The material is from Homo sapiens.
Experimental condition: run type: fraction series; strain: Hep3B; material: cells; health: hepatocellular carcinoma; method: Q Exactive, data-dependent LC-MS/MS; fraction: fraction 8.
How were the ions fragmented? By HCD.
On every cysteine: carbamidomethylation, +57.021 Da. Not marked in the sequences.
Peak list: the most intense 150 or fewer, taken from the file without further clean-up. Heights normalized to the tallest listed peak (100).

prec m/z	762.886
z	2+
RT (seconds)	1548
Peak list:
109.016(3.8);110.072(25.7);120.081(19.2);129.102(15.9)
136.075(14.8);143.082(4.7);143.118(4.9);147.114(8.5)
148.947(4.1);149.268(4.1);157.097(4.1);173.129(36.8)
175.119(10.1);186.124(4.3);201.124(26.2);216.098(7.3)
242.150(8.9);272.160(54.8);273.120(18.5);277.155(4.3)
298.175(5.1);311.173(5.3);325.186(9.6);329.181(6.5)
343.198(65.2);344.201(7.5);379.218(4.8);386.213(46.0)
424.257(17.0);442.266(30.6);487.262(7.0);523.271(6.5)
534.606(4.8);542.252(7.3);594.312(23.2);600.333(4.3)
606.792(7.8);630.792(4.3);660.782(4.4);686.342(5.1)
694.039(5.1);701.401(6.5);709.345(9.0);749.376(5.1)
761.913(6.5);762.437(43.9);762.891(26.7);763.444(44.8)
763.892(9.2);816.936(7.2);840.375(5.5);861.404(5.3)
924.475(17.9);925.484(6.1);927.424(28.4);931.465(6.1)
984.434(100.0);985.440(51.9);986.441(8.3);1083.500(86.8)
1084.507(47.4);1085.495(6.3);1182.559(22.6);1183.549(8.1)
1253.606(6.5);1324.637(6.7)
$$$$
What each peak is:
ion	m/z
y1	175.119
y3	386.213
y4	523.271
y5	594.312
y6	709.345
y7	840.375
y8	927.424
y9	984.434
y10	1083.500
y10 2+	542.252
y11	1182.559
y12	1253.606
y13	1324.637
b2	201.124
b3	272.160
b4	343.198
b5	442.266
b10	931.465
b4-H2O	325.186
b5-H2O	424.257
a2	173.129
internal VG-CO	129.102
internal AA	143.082
internal VG	157.097
internal AAV	242.150
imm(H)	110.072
b4 isotope	344.201
y9 isotope	985.440
y9 2nd isotope	986.441
y10 isotope	1084.507
Top hit: SIAAVVGSMDAHPNR (almost certain, 99%)
Modified residues: none
Calculated monoisotopic mass: 1523.7515 Da
Explained intensity: 69%
Protein: Protein argonaute-2 (AGO2, Q9UKV8)
Measured neutral mass: 1523.757 Da
Stretches of unproven order: S1-I2, P13-N14